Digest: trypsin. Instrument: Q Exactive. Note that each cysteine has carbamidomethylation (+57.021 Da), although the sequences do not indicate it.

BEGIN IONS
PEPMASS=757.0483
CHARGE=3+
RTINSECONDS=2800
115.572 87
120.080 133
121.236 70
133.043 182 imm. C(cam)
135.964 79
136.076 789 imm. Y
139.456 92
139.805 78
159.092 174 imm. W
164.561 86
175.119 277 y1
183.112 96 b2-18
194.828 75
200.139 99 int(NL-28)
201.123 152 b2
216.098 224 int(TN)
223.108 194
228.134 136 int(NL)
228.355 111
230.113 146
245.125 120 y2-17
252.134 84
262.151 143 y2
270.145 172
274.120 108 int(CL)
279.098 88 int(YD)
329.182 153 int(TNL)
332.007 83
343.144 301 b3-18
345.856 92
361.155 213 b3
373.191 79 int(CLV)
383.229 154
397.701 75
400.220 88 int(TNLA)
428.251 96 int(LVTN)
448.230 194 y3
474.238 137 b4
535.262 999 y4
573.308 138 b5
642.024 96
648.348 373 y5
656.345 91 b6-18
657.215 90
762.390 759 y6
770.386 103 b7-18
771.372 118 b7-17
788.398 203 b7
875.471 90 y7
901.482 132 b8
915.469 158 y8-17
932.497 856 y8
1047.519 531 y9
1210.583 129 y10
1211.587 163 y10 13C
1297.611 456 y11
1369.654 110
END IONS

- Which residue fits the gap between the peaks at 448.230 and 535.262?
  The gap comes to 87.032. The residue that fits is serine (S), residue mass 87.032.

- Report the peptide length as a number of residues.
  Peptide length = 20 residues.

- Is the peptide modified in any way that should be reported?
  No modification to report.

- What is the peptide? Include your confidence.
  LSCLVTNLASYDGLNISWSR
Confidence in the match: 99%

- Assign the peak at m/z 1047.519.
  The signal at m/z 1047.519 is annotated y9: the last 9 residues (DGLNISWSR), charge 1+.

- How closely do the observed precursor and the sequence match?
  Theoretical m/z = 757.0476, thus error = +1.0 ppm.

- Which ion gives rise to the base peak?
  The peak at m/z 535.262 comes from y4, that is, the last 4 residues (SWSR), charge 1+.

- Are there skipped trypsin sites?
  Count: 0.